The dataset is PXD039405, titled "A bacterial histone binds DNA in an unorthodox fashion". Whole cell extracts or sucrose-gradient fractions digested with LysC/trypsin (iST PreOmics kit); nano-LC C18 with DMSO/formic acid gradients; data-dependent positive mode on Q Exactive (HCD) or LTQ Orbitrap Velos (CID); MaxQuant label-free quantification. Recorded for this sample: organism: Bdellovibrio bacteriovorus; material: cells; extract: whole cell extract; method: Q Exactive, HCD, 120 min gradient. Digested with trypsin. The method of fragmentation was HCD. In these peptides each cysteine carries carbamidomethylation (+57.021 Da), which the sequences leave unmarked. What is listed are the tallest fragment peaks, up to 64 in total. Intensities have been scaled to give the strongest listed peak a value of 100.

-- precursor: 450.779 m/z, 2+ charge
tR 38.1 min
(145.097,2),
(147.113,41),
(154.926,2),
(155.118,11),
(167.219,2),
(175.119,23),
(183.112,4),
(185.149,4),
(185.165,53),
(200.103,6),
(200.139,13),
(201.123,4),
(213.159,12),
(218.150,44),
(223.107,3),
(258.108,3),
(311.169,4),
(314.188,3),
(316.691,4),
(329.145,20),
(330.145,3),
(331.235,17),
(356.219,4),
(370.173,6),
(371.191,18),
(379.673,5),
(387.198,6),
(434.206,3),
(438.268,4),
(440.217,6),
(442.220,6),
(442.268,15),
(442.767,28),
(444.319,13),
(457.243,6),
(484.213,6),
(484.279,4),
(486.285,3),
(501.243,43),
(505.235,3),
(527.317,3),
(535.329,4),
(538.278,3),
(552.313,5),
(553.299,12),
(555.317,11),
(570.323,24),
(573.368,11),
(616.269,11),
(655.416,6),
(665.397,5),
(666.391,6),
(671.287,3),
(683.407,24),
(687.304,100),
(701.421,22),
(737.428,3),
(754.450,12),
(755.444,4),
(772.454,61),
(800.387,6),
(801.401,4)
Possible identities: {"KAQELLAK": 0.99}
Formula: C40H73N11O12 | Explained intensity: 52% | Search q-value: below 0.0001 | Measured neutral mass: 899.543 Da | Order taken from the database: none
Assignments: y1 = 147.113 | b2-NH3 = 183.112 | int AQ = 200.103 | b2 = 200.139 | y2-NH3 = 201.123 | y2 = 218.150 | int QE = 258.108 | b3-NH3 = 311.169 | int AQE = 329.145 | y3 = 331.235 | int ELL = 356.219 | int QEL = 371.191 | b4-NH3 = 440.217 | precursor-NH3++ = 442.268 | y4 = 444.319 | b4 = 457.243 | int QELL = 484.279 | b5-H2O = 552.313 | b5-NH3 = 553.299 | b5 = 570.323 | y5 = 573.368 | a6 = 655.416 | b6-H2O = 665.397 | b6-NH3 = 666.391 | b6 = 683.407 | y6 = 701.421 | b7-NH3 = 737.428 | b7 = 754.450 | y7-NH3 = 755.444 | y7 = 772.454